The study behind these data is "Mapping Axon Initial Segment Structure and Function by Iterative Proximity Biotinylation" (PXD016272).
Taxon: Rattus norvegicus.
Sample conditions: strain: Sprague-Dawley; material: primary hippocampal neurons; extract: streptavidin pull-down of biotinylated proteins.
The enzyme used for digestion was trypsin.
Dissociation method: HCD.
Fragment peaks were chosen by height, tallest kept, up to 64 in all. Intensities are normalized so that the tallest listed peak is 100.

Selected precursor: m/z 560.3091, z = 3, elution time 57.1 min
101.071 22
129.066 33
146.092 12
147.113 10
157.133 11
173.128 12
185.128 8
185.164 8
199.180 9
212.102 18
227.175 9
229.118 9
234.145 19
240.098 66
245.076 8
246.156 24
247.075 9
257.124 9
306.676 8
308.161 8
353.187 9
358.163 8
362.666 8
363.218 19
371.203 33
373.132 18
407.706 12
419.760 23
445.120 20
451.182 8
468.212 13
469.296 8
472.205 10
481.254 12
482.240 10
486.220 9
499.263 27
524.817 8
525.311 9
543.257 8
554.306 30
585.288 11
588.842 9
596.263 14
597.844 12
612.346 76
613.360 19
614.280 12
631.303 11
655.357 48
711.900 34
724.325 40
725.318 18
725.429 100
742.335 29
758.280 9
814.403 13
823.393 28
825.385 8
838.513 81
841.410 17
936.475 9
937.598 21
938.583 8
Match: QQLDEQVLLLQHSK [99%]
Calculated mass: 1677.9050 Da | Share of listed intensity explained: 72% | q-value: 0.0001 | Measured neutral mass: 1677.905 Da
Explained peaks: 147.113 (y1+ +K) | 234.145 (y2+ +S) | 371.203 (y3+ +H) | 499.263 (y4+ +Q) | 612.346 (y5+ +L) | 306.676 (y5++) | 725.429 (y6+ +L) | 363.218 (y6++) | 838.513 (y7+ +L) | 419.760 (y7++) | 469.296 (y8++ +V) | 597.844 (y10++ +EQ) | 655.357 (y11++ +D) | 711.900 (y12++ +L) | 257.124 (b2+ +QQ) | 614.280 (b5+ +LDE) | 742.335 (b6+ +Q) | 841.410 (b7+ +V) | 481.254 (y4-H2O+) | 482.240 (y4-NH3+) | 588.842 (y10-H2O++) | 240.098 (b2-NH3+) | 468.212 (b4-NH3+) | 596.263 (b5-H2O+) | 724.325 (b6-H2O+) | 823.393 (b7-H2O+) | 936.475 (b8-H2O+) | 101.071 (a1+) | 554.306 (precursor-H2O+++) | 199.180 (int(LL-CO)) | 227.175 (int(LL)) | 229.118 (int(LD)) | 245.076 (int(DE)) | 358.163 (int(LDE)) | 373.132 (int(DEQ)) | 472.205 (int(DEQV)) | 486.220 (int(QLDE))